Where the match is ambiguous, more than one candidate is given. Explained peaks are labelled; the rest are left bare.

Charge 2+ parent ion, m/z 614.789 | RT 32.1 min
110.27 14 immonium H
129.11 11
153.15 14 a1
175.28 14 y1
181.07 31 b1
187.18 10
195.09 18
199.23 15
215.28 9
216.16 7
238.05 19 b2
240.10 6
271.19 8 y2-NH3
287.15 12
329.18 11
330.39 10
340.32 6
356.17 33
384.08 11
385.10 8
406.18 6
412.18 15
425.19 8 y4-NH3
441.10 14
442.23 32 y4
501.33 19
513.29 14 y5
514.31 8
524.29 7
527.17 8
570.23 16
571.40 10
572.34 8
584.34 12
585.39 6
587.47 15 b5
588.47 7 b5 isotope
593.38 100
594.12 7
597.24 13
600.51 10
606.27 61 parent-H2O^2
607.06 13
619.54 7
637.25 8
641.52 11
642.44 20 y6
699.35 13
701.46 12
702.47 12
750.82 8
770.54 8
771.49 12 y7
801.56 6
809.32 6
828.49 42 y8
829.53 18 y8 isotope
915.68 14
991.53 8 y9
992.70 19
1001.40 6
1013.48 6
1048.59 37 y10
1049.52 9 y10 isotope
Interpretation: [+43.0058]-HGYGEEAPGIR (90%)
Modifications: carbamylation on the N-terminus
Molecular formula: C52H77N17O18
Theoretical neutral mass: 1227.5632 Da
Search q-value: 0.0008

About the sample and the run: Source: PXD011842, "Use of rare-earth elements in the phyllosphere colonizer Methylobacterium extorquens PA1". Origin (species): Methylorubrum extorquens PA1. Sample conditions: strain: PA1; material: bacterial cells. Proteins were digested with trypsin. The mass spectrometer used was Orbitrap Fusion, with HCD as the fragmentation method. The fragment scans are low resolution (about ±0.5 m/z).